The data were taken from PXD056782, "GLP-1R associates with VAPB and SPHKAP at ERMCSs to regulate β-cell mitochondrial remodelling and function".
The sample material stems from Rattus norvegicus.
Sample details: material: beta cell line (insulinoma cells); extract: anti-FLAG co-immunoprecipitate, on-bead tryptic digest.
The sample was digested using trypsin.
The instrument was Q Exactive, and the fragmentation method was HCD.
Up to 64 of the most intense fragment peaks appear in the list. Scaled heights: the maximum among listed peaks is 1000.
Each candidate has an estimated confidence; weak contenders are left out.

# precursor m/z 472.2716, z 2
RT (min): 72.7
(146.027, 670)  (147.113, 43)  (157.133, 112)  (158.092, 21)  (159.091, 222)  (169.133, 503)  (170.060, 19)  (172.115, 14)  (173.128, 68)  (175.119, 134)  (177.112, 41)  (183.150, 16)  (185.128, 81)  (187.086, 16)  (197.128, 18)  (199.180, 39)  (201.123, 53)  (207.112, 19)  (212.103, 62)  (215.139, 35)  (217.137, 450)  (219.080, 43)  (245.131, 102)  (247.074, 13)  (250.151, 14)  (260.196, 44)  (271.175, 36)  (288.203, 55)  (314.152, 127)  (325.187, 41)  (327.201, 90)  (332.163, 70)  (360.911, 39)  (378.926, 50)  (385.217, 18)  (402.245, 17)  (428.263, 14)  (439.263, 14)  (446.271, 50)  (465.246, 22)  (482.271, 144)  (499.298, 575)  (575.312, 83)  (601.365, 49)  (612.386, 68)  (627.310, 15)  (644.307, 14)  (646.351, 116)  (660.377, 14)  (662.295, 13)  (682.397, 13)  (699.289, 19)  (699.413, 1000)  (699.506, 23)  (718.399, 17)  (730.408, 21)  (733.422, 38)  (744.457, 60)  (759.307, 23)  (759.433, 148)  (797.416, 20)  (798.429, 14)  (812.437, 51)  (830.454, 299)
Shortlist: {"IMSIPNLR": "good, 95%"}
Modifications: none | Elemental formula: C41H74N12O11S | Error: -3.6 ppm | Share of listed intensity explained: 54% | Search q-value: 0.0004 | Order not fixed by the main ion series: none
Peak labels: 158.092 is y1-17 | 173.128 is internal SI-28 | 175.119 is y1 | 201.123 is internal SI | 212.103 is internal PN | 217.137 is a2 | 219.080 is internal MS | 245.131 is b2 | 250.151 is y4^2+ | 271.175 is y2-17 | 288.203 is y2 | 314.152 is b3-18 | 325.187 is internal IPN | 332.163 is b3 | 385.217 is y3-17 | 402.245 is y3 | 482.271 is y4-17 | 499.298 is y4 | 612.386 is y5 | 699.413 is y6 | 812.437 is y7-18 | 830.454 is y7